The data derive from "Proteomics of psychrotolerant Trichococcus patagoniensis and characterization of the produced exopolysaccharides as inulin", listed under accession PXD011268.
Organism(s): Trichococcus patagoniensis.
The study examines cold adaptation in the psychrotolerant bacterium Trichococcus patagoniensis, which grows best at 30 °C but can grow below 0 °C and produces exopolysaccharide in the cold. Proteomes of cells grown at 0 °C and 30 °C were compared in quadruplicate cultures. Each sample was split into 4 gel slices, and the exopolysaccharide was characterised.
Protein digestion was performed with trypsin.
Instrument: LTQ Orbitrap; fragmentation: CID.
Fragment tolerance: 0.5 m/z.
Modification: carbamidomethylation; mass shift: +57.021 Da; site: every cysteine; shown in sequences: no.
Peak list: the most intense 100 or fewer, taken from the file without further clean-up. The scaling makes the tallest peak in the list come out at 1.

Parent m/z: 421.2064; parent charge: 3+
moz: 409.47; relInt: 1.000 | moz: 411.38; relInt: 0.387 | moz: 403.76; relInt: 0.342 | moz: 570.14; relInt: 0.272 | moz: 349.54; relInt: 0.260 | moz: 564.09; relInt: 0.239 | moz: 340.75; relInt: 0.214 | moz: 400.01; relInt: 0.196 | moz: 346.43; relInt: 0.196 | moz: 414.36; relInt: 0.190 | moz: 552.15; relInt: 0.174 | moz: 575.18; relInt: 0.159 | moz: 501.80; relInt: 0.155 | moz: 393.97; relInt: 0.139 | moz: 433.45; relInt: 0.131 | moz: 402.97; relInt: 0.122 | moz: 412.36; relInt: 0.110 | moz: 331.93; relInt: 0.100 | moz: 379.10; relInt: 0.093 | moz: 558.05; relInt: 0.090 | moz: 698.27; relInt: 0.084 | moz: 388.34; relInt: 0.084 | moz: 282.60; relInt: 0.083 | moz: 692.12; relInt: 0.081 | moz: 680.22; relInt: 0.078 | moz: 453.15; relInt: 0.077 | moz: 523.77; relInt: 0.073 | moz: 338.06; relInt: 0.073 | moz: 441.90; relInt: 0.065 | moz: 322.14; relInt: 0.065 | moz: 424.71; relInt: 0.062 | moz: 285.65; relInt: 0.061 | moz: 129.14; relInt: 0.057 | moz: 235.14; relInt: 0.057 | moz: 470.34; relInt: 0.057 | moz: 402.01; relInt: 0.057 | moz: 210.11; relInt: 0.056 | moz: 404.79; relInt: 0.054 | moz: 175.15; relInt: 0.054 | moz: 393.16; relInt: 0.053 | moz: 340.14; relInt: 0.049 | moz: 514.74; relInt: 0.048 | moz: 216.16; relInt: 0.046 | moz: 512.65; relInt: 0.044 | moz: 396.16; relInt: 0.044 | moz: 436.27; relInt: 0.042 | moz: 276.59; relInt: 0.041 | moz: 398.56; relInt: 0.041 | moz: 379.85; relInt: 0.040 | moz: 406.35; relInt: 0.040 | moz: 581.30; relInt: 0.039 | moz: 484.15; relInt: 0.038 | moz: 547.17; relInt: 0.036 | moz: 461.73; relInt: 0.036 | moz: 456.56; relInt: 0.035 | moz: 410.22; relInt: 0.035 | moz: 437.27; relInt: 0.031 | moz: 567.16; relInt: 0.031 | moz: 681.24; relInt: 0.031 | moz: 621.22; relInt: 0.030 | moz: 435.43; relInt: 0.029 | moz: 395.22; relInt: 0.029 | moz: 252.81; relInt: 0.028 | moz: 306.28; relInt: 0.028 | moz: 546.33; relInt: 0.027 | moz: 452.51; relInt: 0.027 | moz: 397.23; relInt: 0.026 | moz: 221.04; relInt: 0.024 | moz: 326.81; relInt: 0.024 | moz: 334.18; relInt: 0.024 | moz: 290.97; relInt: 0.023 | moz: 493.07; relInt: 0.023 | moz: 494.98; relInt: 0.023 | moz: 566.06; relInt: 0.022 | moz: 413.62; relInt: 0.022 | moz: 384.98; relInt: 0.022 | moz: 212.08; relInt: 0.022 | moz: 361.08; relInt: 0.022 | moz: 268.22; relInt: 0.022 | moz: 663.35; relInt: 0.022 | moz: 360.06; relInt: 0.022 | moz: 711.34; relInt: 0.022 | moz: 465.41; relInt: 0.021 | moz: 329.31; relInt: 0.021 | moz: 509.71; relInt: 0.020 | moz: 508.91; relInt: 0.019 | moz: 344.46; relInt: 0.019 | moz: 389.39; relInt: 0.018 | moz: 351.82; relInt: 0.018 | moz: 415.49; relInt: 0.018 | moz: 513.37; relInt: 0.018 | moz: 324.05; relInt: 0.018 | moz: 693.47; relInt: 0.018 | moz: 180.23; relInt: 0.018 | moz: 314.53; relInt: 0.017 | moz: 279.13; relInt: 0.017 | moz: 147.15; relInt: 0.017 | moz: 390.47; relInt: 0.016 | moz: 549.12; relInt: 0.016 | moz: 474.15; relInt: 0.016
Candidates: {"KSYGQQM(ox)TFR": "firm"}
Modifications: oxidation on M7
Chemical formula: C54H84N16O17S
Calculated monoisotopic mass: 1260.5921 Da
Mass error: +4.2 ppm
Explained intensity: 29%
Backbone bonds with an ion: 5 of 9
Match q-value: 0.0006
Species: Trichococcus patagoniensis
Residues the ladder does not order: K1-S2, G4-Q5, M7-T8, F9-R10
Peak assignments: b2 at 216.16; b5++ at 282.60; y2 at 322.14; y5-H2O++ at 340.75; b6++ at 346.43; y5++ at 349.54; b3 at 379.10; b7-H2O++ at 411.38; y4-H2O at 552.15; b5 at 564.09; y4 at 570.14; b6 at 692.12; y5 at 698.27